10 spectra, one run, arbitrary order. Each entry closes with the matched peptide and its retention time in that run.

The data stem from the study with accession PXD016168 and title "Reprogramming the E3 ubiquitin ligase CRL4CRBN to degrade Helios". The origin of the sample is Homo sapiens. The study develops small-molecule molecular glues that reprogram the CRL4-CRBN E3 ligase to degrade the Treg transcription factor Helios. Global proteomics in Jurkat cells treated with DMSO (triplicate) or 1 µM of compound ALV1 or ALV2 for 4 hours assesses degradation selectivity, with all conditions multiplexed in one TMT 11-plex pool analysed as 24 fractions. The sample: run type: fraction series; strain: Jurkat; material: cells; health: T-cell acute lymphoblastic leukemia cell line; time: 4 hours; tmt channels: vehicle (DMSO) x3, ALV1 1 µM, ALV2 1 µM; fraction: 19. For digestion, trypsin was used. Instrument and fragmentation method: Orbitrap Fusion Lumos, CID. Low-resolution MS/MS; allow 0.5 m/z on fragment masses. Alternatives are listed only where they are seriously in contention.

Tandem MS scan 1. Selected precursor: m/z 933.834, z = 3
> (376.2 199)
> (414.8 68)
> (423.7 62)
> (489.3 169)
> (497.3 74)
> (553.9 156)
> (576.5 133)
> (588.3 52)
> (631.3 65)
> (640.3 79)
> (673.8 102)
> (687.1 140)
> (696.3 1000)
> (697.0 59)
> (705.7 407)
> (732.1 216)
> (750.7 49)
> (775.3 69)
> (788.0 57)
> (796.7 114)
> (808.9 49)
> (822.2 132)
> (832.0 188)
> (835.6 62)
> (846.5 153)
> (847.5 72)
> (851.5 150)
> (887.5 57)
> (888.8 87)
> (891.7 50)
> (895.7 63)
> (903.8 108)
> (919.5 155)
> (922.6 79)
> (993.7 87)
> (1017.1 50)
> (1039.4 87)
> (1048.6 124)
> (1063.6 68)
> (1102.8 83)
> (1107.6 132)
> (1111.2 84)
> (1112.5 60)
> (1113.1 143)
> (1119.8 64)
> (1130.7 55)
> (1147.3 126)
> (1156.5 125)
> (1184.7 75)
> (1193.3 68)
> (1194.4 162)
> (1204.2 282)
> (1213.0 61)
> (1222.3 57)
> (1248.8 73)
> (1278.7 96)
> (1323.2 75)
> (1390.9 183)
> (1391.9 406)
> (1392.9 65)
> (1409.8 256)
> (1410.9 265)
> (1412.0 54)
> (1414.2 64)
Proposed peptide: [TMT6plex]-SPPYTAFLGNLPYDVTEESIK[TMT6plex]
Confidence: 99%
Identified fragments: y_1 = 376.2, y_2 = 489.3, y_3 = 576.5, y_10 = 1409.8, y_17^2+ = 1063.6, b_5 = 775.3, b_6 = 846.5, b_7 = 993.7, b_8^2+ = 553.9, b_11 = 1390.9, b_11^2+ = 696.3, b_19^2+ = 1156.5, b_20^2+ = 1213.0, y_19-H2O^2+ = 1184.7, b_11-H2O^2+ = 687.1, b_19-H2O^2+ = 1147.3, y_10^2+ or y_4 = 705.7, y_10 isotope = 1410.9
Retention time: 187.9 min

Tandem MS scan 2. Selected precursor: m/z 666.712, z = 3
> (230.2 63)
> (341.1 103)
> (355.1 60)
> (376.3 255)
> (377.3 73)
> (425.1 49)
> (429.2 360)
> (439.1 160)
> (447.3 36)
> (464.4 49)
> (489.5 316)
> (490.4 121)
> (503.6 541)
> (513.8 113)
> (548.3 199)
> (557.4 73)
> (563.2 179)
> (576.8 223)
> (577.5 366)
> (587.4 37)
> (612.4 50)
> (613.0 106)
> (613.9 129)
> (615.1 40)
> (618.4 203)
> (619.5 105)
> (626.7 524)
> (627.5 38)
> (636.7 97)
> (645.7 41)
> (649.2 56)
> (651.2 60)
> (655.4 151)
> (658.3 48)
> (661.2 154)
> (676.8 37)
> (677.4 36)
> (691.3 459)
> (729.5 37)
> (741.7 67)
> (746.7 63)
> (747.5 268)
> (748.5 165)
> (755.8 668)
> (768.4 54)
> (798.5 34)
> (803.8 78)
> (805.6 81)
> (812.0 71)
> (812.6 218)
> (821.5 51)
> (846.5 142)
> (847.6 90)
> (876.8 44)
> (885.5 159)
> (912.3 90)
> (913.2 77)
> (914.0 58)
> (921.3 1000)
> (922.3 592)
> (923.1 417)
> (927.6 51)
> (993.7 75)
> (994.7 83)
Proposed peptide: [TMT6plex]-C[Carbamidomethyl]K[TMT6plex]EEFVEEIK[TMT6plex]
Confidence: 99%
Identified fragments: y_1 = 376.3, y_2 = 489.5, y_3 = 618.4, y_5 = 846.5, y_6 = 993.7, b_3^2+ = 439.1, b_4^2+ = 503.6, b_5^2+ = 576.8, b_7^2+ = 691.3, b_8^2+ = 755.8, b_9^2+ = 812.0, y_8^2+ or b_6^2+ = 626.7, y_4 or b_2 = 747.5, parent-H2O^3+ = 661.2, y_1 isotope = 377.3, y_2 isotope = 490.4, y_3 isotope = 619.5, y_5 isotope = 847.6
Retention time: 102.0 min

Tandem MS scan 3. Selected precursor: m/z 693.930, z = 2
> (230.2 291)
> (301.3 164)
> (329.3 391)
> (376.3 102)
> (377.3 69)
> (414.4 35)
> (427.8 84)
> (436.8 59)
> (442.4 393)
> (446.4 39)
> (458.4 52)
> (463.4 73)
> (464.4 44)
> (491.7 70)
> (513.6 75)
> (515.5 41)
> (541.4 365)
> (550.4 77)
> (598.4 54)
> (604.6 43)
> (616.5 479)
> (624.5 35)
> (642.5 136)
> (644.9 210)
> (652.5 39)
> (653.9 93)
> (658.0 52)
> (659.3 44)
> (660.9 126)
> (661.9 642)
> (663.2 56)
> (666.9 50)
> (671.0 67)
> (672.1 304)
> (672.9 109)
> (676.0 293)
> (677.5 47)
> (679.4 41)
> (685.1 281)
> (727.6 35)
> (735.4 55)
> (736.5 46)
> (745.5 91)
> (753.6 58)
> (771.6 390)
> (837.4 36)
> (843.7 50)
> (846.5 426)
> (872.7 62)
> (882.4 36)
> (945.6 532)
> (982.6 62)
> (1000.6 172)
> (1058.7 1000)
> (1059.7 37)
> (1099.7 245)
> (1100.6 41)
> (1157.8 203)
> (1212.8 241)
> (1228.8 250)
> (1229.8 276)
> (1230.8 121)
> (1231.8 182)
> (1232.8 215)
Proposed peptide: [TMT6plex]-VLVTETQVIR
Confidence: 99%
Identified fragments: y_4 = 515.5, y_5 = 616.5, y_6 = 745.5, y_7 = 846.5, y_8 = 945.6, y_9 = 1058.7, b_1 = 329.3, b_2 = 442.4, b_3 = 541.4, b_4 = 642.5, b_5 = 771.6, b_6 = 872.7, b_7 = 1000.6, b_8 = 1099.7, b_9 = 1212.8, y_5-H2O = 598.4, y_6-H2O = 727.6, b_4-H2O = 624.5, b_5-H2O = 753.6, b_7-H2O = 982.6, a_1 = 301.3, a_2 = 414.4, parent-H2O^2+ = 685.1, y_9 isotope = 1059.7, b_8 isotope = 1100.6
Retention time: 100.9 min

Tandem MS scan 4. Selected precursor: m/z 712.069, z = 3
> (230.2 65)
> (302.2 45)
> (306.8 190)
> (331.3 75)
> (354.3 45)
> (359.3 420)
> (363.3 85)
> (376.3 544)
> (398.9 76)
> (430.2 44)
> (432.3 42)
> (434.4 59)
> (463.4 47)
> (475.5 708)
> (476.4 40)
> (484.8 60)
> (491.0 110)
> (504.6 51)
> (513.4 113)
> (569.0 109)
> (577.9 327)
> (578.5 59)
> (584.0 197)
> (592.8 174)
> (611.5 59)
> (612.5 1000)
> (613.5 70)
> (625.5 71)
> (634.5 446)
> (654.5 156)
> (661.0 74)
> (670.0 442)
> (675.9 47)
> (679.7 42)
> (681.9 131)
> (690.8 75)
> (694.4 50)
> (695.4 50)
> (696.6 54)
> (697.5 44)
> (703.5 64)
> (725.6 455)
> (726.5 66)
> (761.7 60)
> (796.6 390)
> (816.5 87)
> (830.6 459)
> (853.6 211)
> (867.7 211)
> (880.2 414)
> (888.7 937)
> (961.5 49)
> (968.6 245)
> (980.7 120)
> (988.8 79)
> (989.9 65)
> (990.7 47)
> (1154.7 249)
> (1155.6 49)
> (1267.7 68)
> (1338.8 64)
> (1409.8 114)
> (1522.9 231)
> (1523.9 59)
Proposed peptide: [TMT6plex]-EPPTAQDGELAALHVK[TMT6plex]
Confidence: 99%
Identified fragments: y_1 = 376.3, y_2 = 475.5, y_3 = 612.5, y_3^2+ = 306.8, y_4 = 725.6, y_5 = 796.6, y_5^2+ = 398.9, y_6 = 867.7, y_6^2+ = 434.4, y_7 = 980.7, y_7^2+ = 491.0, y_9^2+ = 584.0, y_15^2+ = 888.7, y_15^3+ = 592.8, b_1 = 359.3, b_4 = 654.5, b_6 = 853.6, b_7 = 968.6, b_8^2+ = 513.4, b_9 = 1154.7, b_9^2+ = 577.9, b_10 = 1267.7, b_10^2+ = 634.5, b_11 = 1338.8, b_11^2+ = 670.0, b_13 = 1522.9, b_14^2+ = 830.6, b_15^2+ = 880.2, b_9-H2O^2+ = 569.0, b_10-H2O^2+ = 625.5, b_11-H2O^2+ = 661.0, a_1 = 331.3, y_4^2+ or b_5^2+ = 363.3, b_12 or y_11 = 1409.8, y_2 isotope = 476.4, y_3 isotope = 613.5, y_4 isotope = 726.5, b_9 isotope = 1155.6, b_13 isotope = 1523.9
Retention time: 101.3 min

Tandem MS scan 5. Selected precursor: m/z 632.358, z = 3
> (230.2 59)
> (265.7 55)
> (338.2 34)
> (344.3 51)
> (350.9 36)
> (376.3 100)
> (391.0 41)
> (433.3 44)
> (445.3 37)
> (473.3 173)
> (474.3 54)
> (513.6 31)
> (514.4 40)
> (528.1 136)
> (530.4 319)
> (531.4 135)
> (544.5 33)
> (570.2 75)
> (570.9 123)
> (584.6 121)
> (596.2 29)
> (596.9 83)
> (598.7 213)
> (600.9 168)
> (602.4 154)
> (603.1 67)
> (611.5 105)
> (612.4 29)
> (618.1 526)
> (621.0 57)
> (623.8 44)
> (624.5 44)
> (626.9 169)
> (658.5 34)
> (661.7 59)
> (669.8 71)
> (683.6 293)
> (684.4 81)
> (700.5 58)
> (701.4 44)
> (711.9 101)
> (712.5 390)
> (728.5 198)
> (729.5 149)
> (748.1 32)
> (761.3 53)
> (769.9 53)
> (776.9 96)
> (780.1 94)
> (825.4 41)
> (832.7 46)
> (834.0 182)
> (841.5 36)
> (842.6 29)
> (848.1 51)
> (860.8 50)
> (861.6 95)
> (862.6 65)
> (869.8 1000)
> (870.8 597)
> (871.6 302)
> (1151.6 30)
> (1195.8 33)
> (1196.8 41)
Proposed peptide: [TMT6plex]-NEARPPC[Carbamidomethyl]LPTPGK[TMT6plex]
Confidence: 99%
Identified fragments: y_1 = 376.3, y_2 = 433.3, y_3 = 530.4, y_3^2+ = 265.7, y_5 = 728.5, y_6 = 841.5, y_9 = 1195.8, y_9^2+ = 598.7, y_11^2+ = 711.9, b_1 = 344.3, b_2 = 473.3, b_3 = 544.5, b_4 = 700.5, b_4^2+ = 350.9, b_7^2+ = 528.1, b_8^2+ = 584.6, b_10^2+ = 683.6, a_2 = 445.3, b_2 isotope = 474.3, y_3 isotope = 531.4
Retention time: 59.6 min

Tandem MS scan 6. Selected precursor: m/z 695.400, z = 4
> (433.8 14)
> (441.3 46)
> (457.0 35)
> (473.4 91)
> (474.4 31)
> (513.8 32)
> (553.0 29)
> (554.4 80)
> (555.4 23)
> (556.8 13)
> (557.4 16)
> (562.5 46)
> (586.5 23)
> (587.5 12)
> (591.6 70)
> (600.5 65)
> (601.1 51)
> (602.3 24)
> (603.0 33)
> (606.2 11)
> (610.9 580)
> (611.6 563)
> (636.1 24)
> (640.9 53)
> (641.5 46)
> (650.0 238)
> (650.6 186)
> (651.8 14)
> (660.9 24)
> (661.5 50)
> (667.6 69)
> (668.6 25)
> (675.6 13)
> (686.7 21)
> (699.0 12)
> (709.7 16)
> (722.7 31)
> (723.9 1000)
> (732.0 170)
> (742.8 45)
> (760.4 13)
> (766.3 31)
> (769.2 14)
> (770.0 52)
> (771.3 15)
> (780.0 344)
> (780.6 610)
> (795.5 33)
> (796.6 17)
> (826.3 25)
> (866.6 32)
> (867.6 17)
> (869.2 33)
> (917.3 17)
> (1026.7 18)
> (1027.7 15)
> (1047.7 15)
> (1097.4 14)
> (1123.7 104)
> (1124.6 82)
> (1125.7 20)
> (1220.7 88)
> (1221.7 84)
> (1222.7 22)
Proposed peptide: [TMT6plex]-K[TMT6plex]VPELSSVFLPPC[Carbamidomethyl]AQLLHER
Confidence: 99%
Identified fragments: y_3 = 441.3, y_4 = 554.4, y_6 = 795.5, y_7 = 866.6, y_9 = 1123.7, y_9^2+ = 562.5, y_10 = 1220.7, y_10^2+ = 610.9, b_2 = 686.7, b_4^2+ = 457.0, b_7^2+ = 600.5, b_8^2+ = 650.0, b_9^2+ = 723.9, b_10^2+ = 780.0, y_12-H2O^2+ = 732.0, y_4 isotope = 555.4, y_6 isotope = 796.6, y_7 isotope = 867.6, y_9 isotope = 1124.6, y_10 isotope = 1221.7
Retention time: 184.1 min

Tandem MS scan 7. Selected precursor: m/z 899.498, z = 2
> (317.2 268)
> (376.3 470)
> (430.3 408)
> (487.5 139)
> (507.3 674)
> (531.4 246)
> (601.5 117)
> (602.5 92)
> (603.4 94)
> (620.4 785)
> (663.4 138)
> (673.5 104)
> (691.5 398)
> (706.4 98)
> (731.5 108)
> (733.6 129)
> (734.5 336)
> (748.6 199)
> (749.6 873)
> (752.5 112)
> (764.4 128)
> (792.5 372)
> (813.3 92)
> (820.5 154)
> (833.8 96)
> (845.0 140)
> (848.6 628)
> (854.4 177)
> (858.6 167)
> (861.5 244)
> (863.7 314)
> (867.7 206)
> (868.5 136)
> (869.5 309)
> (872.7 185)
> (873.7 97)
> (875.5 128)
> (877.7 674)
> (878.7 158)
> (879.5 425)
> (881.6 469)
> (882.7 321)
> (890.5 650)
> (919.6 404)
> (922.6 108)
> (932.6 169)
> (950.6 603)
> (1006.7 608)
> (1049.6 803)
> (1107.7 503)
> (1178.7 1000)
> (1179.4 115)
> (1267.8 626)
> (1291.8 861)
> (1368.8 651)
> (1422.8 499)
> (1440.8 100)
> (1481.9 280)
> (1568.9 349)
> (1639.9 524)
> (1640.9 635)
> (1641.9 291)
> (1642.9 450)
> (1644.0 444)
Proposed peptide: [TMT6plex]-SLTC[Carbamidomethyl]TSAVEIMK[TMT6plex]
Confidence: 99%
Identified fragments: y_1 = 376.3, y_2 = 507.3, y_3 = 620.4, y_4 = 749.6, y_5 = 848.6, y_6 = 919.6, y_7 = 1006.7, y_8 = 1107.7, y_9 = 1267.8, y_10 = 1368.8, y_11 = 1481.9, b_1 = 317.2, b_2 = 430.3, b_3 = 531.4, b_4 = 691.5, b_5 = 792.5, b_6 = 879.5, b_7 = 950.6, b_8 = 1049.6, b_9 = 1178.7, b_10 = 1291.8, b_11 = 1422.8, y_3-NH3 = 603.4, y_4-H2O = 731.5, b_4-H2O = 673.5, b_6-H2O = 861.5, b_7-H2O = 932.6, a_4 = 663.4, a_5 = 764.4, a_7 = 922.6, parent-H2O^2+ = 890.5
Retention time: 126.4 min

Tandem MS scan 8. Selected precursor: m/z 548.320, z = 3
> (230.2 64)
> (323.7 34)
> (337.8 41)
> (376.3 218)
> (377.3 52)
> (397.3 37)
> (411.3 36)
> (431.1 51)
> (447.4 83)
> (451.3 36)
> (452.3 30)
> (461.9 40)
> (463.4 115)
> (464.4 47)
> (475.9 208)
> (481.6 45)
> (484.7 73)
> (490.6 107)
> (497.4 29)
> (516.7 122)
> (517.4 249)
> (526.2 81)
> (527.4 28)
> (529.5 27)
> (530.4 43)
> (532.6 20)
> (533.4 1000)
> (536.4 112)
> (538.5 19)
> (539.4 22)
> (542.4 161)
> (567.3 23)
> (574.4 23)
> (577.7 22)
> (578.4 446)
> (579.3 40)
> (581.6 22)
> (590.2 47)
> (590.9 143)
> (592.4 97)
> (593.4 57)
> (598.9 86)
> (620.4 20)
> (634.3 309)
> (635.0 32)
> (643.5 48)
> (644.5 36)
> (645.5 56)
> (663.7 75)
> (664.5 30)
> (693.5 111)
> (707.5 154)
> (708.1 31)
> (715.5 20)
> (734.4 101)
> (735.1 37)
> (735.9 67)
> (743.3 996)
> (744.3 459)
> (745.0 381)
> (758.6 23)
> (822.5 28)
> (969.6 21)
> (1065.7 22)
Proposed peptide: [TMT6plex]-SK[TMT6plex]FEDMAK[TMT6plex]
Confidence: 90%
Alternatives: [TMT6plex]-SK[TMT6plex]FDEMAK[TMT6plex] 5%
Another sequence also explains some of the peaks.
Identified fragments, assuming the first: y_1 = 376.3, y_2 = 447.4, y_3 = 578.4, y_4 = 693.5, y_5 = 822.5, y_6 = 969.6, b_4^2+ = 475.9, b_5 = 1065.7, b_5^2+ = 533.4, b_6^2+ = 598.9, b_7^2+ = 634.3, parent-H2O^3+ = 542.4, y_1 isotope = 377.3, y_3 isotope = 579.3
Retention time: 64.1 min

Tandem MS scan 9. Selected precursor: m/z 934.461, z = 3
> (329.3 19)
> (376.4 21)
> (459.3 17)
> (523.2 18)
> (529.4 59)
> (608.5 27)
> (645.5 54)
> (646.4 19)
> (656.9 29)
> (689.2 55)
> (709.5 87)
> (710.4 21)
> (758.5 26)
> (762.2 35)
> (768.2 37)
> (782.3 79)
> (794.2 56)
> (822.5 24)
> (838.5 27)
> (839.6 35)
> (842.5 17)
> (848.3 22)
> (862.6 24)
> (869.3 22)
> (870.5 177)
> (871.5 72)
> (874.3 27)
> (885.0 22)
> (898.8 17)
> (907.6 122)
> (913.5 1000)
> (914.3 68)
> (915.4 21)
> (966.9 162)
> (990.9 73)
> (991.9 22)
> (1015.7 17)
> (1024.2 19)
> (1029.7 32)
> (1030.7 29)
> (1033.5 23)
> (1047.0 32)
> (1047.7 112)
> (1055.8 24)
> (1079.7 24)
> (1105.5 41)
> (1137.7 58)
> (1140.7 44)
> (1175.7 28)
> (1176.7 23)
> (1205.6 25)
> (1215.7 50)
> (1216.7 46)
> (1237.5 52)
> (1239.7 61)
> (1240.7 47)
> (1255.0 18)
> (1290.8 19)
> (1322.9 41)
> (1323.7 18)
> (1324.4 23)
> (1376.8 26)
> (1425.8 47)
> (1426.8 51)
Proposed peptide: [TMT6plex]-VSLPEDGQC[Carbamidomethyl]PLHC[Carbamidomethyl]EQIGEM[Oxidation]K[TMT6plex]
Confidence: 99%
Identified fragments: y_1 = 376.4, y_4 = 709.5, y_5 = 822.5, y_7 = 1079.7, y_8 = 1239.7, y_9 = 1376.8, y_14^2+ = 966.9, b_1 = 329.3, b_3 = 529.4, b_6 = 870.5, b_9 = 1215.7, b_10^2+ = 656.9, b_11 = 1425.8, b_16^2+ = 1047.0, y_4 isotope = 710.4, b_6 isotope = 871.5, b_9 isotope = 1216.7, y_8 isotope = 1240.7, b_11 isotope = 1426.8
Retention time: 98.8 min

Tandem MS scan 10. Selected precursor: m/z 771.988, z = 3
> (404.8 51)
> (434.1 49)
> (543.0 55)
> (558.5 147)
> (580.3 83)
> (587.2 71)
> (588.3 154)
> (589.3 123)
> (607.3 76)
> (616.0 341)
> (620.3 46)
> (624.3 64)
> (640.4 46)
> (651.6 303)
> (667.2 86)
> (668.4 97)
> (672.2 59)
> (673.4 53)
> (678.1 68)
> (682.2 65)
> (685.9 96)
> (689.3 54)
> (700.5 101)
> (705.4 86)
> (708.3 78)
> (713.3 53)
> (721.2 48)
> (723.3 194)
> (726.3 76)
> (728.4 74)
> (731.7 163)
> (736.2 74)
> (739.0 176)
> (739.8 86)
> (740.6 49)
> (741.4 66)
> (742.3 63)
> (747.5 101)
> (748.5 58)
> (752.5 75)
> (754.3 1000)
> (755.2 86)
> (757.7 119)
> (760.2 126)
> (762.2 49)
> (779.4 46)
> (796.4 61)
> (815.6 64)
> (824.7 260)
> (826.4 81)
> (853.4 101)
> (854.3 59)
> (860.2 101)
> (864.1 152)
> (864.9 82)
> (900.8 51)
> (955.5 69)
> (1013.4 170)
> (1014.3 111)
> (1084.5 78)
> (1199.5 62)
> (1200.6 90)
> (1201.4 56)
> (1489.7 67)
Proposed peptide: [TMT6plex]-TQETHEC[Carbamidomethyl]DAC[Carbamidomethyl]GEAFNC[Carbamidomethyl]R
Confidence: 99%
Identified fragments: y_5 = 667.2, y_6 = 796.4, y_7 = 853.4, y_8 = 1013.4, y_9 = 1084.5, y_10 = 1199.5, y_14^2+ = 864.1, b_3 = 588.3, b_4 = 689.3, b_5 = 826.4, b_6 = 955.5, b_7^2+ = 558.5, b_8^2+ = 616.0, b_9^2+ = 651.6, b_10^2+ = 731.7, b_11^2+ = 760.2, b_12^2+ = 824.7, b_13^2+ = 860.2, y_6-NH3 = 779.4, y_7 isotope = 854.3, y_8 isotope = 1014.3
Retention time: 18.7 min